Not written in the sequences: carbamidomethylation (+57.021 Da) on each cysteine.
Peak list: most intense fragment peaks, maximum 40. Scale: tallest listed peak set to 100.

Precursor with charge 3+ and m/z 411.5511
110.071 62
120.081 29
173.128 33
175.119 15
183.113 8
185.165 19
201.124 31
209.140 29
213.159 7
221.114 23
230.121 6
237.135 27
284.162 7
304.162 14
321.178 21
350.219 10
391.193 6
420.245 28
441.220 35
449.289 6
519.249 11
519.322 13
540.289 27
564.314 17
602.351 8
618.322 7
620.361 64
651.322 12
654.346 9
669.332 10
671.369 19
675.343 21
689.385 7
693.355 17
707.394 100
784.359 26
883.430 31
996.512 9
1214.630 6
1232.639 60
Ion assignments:
110.071 → Imm-H
1232.639 → precursor
441.220 → y3
883.430 → y7
209.140 → a2
237.135 → b2
540.289 → y4
784.359 → y6
221.114 → y3++
675.343 → b6-H2O
185.165 → internal-VI-CO
564.314 → b5
693.355 → b6
175.119 → y1
304.162 → y2
651.322 → y5-H2O
350.219 → b3
669.332 → y5
996.512 → y8
213.159 → internal-VI
449.289 → b4
Best match: HVIVDEVHER
Match confidence: very high, 99%
Alternatives: n/a
Modified residues: none | Chemical formula: C53H85N17O17 | Calculated monoisotopic mass: 1231.6309 Da | Precursor mass error: +0.4 ppm | Matched intensity: 54% | Bonds covered: 8 of 9 | Termini: one end was not made by the enzyme | Residues whose order the peaks leave open: H1-V2

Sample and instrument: Sample source (organism): Homo sapiens. Sample conditions: strain: HEK293T; material: cell lysate immunoprecipitate; genotype: overexpression of tagged ZMYND8, ubiquitin and SPOP. Enzymatic digestion was performed using trypsin. The mass spectrometer was LTQ Orbitrap Elite. These are deconvoluted peaks, so an ion of higher charge, the precursor included, can appear at its 1+ m/z.